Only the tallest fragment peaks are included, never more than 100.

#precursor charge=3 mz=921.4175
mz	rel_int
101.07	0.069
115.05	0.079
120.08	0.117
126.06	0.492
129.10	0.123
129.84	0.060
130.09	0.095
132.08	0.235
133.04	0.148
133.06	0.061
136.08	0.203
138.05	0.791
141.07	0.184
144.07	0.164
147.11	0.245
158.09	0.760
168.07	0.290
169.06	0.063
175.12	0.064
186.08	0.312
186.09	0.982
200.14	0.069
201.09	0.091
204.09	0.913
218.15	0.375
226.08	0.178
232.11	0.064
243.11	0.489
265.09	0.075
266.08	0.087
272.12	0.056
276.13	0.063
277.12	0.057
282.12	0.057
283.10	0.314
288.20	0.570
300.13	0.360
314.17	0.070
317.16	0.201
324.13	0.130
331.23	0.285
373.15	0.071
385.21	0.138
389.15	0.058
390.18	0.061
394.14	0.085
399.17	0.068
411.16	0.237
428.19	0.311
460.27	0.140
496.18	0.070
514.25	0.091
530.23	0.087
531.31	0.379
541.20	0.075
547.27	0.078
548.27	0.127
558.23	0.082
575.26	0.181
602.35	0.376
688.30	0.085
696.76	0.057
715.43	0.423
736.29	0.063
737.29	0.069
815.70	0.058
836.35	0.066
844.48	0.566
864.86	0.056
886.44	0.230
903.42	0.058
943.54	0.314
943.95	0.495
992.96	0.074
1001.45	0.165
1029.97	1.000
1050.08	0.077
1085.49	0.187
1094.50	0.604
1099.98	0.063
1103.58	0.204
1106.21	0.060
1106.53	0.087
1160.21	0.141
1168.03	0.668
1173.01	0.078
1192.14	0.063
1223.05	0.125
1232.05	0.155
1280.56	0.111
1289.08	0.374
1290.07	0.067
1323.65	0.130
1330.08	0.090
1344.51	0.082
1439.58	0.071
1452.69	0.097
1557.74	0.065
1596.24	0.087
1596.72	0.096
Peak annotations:
147.11  y1 +K
218.15  y2 +A
331.23  y3 +I
460.27  y4 +E
531.31  y5 +A
602.35  y6 +A
715.43  y7 +L
844.48  y8 +E
943.54  y9 +V
1103.58  y10 +C[Carbamidomethyl]
1323.65  y12 +GY
886.44  y15²⁺ +RYE
943.95  y16²⁺ +D
1001.45  y17²⁺ +N[Deamidated]
1029.97  y18²⁺ +G
1094.50  y19²⁺ +E
1168.03  y20²⁺ +F
1232.05  y21²⁺ +Q
1289.08  y22²⁺ +N
186.09  b2 +NA
300.13  b3 +N
428.19  b4 +Q
575.26  b5 +F
1439.58  b12
129.10  y1-H2O
130.09  y1-NH3
200.14  y2-H2O
992.96  y17-NH3²⁺
1085.49  y19-H2O²⁺
1223.05  y21-H2O²⁺
1280.56  y22-NH3²⁺
169.06  b2-NH3
282.12  b3-H2O
283.10  b3-NH3
411.16  b4-NH3
558.23  b5-NH3
158.09  a2
201.09  int AE
243.11  int NQ
272.12  int AAE
276.13  int QF
277.12  int FE
314.17  int ELA
385.21  int ELAA
389.15  int C[Carbamidomethyl]VE
390.18  int NQF
101.07  imm Q
120.08  imm F
133.04  imm C(cam)
136.08  imm Y
Best candidate: NANQFEGN[Deamidated]DRYEGYC[Carbamidomethyl]VELAAEIAK
Chance of being right: 0.99
Competing matches: none
Formula: C118H176N32O43S; Matched intensity: 64%; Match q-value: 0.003; Residues the ladder does not order: N1-A2, R10-E12, G13-Y14

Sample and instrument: The analysed material came from Sus scrofa domesticus. Conditions of this sample: material: cerebellar synaptosome AMPA receptor complexes; treatment: GluA4 nanobody (Nb74) pull-down. Proteins were digested with trypsin. Fragmentation by HCD; spectra measured on Q Exactive Plus.